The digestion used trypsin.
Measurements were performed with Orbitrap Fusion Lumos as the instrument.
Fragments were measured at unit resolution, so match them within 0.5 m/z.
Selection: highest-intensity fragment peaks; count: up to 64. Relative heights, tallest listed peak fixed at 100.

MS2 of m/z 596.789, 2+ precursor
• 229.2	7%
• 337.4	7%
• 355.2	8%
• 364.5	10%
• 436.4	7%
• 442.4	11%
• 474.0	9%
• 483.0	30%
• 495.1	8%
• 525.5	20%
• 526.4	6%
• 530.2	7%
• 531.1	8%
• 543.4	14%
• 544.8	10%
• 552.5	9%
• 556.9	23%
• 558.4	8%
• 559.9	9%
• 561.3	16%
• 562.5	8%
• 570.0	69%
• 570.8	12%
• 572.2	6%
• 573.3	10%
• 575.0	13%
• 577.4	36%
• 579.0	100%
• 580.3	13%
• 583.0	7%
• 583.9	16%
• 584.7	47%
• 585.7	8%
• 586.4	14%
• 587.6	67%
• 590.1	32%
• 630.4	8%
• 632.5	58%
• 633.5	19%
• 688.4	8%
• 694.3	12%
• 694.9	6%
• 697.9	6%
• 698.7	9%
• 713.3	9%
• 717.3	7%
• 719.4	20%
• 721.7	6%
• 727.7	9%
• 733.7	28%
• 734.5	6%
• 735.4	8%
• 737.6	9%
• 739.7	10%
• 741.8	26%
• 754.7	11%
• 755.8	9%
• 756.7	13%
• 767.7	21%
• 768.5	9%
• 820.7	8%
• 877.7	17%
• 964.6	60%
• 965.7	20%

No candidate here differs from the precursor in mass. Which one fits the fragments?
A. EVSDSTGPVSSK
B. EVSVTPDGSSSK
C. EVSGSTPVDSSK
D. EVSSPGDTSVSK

C
Tally of matched b and y ions: 4 for A, 5 for B, 9 for C and 5 for D.

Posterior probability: 0.99
Assignments: {"b(2)": 229.2, "b(4)-H2O": 355.2, "y(4)": 436.4, "b(5)-H2O": 442.4, "y(10)^2+": 483.0, "b(6)-H2O": 543.4, "b(6)": 561.3, "parent-H2O^2+": 587.6, "a(7)": 630.4, "y(6)": 632.5, "y(6) isotope": 633.5, "y(7)": 733.7, "y(7) isotope": 734.5, "b(8)-H2O": 739.7, "y(8)": 820.7, "y(9)": 877.7, "y(10)": 964.6, "y(10) isotope": 965.7}